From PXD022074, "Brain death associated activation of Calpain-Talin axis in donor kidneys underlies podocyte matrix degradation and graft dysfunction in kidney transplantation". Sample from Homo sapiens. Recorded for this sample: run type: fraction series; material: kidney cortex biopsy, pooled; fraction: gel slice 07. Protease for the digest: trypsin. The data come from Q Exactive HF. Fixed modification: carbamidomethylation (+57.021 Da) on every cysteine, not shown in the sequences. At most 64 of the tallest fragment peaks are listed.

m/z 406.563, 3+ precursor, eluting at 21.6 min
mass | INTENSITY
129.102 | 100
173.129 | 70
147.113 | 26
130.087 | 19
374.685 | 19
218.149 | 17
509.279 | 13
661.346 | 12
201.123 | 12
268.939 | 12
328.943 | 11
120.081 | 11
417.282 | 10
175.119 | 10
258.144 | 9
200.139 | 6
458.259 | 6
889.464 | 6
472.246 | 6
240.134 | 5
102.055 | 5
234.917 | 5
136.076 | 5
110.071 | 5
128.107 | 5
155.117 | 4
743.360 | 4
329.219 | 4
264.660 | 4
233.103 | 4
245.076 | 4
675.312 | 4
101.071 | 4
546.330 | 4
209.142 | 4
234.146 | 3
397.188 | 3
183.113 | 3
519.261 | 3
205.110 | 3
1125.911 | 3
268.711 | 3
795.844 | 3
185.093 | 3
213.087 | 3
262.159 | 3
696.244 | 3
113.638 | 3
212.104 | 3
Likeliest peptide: SIKEVDEAKAK [secure, 99%]
Modified residues: none
Molecular formula: C52H92N14O19
Cleavages seen: 8 of 10
Organism: Homo sapiens
Order not fixed by the main ion series: S1-I2, A8-K9
Matched peaks:
E immonium 102.055
y1-H2O 129.102
y1-NH3 130.087
y1 147.113
a2 173.129
b2-H2O 183.113
y2-H2O 200.139
b2 201.123
y4++ 209.142
y2 218.149
KE-H2O internal 240.134
DE internal 245.076
KE internal 258.144
y5-H2O++ 264.660
b3 329.219
y4 417.282
b4 458.259
y9++ 509.279
y5 546.330
y6 661.346
y8 889.464